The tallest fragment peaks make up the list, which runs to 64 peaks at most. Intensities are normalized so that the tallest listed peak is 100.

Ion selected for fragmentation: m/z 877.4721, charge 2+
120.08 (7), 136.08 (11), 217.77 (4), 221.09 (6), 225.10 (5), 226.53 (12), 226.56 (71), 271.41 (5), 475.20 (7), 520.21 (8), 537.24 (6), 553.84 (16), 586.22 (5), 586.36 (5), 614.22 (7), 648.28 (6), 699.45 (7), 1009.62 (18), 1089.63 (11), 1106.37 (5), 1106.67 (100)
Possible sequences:
- YGANNQPPNVLNLALR | strong, 90%
Precursor error: +1.4 ppm
Explained intensity: 58%
Bond coverage: 6 of 15
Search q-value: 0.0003
Peak identities:
mz,ion
586.36,y5
699.45,y6
1009.62,y9
1106.67,y10
553.84,y10^2+
221.09,b2
520.21,b5
648.28,b6
1089.63,y10-17
136.08,imm. Y

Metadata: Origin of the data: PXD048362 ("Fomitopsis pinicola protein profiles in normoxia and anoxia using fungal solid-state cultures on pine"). The material is from Fomitopsis pinicola. The proteins were cleaved with trypsin. Tandem mass spectra were obtained on Orbitrap Exploris 480.